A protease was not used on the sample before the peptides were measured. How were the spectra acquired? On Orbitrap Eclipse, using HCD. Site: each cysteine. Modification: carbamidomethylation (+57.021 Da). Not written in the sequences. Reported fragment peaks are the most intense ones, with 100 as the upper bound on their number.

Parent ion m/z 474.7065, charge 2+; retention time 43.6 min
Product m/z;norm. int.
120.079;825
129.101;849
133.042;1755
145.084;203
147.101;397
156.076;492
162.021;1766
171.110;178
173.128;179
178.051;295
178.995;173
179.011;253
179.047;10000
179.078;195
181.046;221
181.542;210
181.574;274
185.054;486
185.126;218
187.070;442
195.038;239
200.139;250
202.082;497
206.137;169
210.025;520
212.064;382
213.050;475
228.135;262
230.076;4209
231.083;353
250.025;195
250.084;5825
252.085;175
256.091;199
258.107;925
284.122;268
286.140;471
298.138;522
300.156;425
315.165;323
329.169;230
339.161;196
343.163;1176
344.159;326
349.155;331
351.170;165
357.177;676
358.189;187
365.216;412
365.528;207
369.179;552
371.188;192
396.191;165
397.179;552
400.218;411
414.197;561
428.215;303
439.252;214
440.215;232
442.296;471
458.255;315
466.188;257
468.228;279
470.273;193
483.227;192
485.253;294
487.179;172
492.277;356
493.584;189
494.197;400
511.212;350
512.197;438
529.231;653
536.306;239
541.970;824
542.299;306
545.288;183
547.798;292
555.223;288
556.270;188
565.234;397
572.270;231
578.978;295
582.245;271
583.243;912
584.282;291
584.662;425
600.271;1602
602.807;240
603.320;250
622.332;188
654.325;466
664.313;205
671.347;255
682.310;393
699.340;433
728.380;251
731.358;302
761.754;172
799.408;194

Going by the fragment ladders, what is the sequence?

Taking the precursor at m/z 474.7065 with its charge of 2+, we get a neutral mass of 947.398 Da.

Reading from the C-terminal end, the y series starts at water plus a proton (19.018):
y1 179.047: +160.029 = C(+57.02)
y2 250.084: +71.037 = A
y3 349.155: +99.071 = V
Subtract the last y ion from the whole peptide (MH+): 599.25 = unidentified residues

b ions, from the N-terminus, starting at a proton (1.007):
b2 230.076: +229.069 = a gap (could be D + N, in either order)
b3 343.163: +113.087 = L/I
b4 414.197: +71.034 = A
b5 529.231: +115.034 = D
b6 600.271: +71.040 = A
b7 699.340: +99.069 = V
MH+ less water exceeds the last b ion by 231.06, corresponding to a gap (could be A + C(+57.02), in either order)

Partial sequence: [229.069]LADAVAC. L is written for L/I.

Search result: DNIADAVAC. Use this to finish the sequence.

229.069 Da is DN, whose residues add up to 229.070.
Its calculated mass is 947.402 Da, and the precursor gives 947.398.

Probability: 99%
Marked peaks:
  179.047 y1
  250.084 y2
  230.076 b2
  133.042 imm. C(cam)
  600.271 b6
  343.163 b3
  258.107 internal ADA
  583.243 b6-NH3
  357.177 internal ADAV
  529.231 b5
  414.197 b4
  397.179 b4-NH3
  202.082 a2
  213.050 b2-NH3
  286.140 internal DAV
  187.070 internal AD
  512.197 b5-NH3
  699.340 b7
  300.156 internal IAD
  682.310 b7-NH3
  212.064 b2-H2O
  511.212 b5-H2O
  349.155 y3
  315.165 a3
  582.245 b6-H2O
  228.135 internal NI
  466.188 prec-NH3^2
  200.139 internal NI-CO
  572.270 a6
  396.191 b4-H2O